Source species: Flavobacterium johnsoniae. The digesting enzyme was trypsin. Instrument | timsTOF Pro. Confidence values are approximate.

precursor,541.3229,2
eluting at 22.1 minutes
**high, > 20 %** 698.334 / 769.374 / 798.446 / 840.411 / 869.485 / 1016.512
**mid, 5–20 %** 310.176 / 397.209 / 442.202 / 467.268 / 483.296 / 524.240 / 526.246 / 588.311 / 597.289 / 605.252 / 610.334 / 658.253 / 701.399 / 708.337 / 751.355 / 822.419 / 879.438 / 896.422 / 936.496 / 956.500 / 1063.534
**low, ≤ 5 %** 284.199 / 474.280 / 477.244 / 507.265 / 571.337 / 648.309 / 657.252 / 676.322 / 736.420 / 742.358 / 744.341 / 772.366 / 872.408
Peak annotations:
* 588.311 = y5
* 701.399 = y6 +L
* 798.446 = y7 +P
* 869.485 = y8 +A
* 284.199 = b3 +IVA
* 442.202 = int(NAQQ)
Candidate: IVAPLNAQQK
Confidence: fairly confident, 90%
PTMs: none
Molecular formula: C48H84N14O14
Mass error: +1.9 ppm
Matched intensity: 28%
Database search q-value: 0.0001
Source protein: Aminotransferase (Fjoh_3433, A5FEC5)
Taxon: Flavobacterium johnsoniae
Likely also present: AGLAATAESYK/2 at m/z 541.28, with y2 310.176, y3 397.209, y5 597.289, y6 698.334, y7 769.374, y8 840.411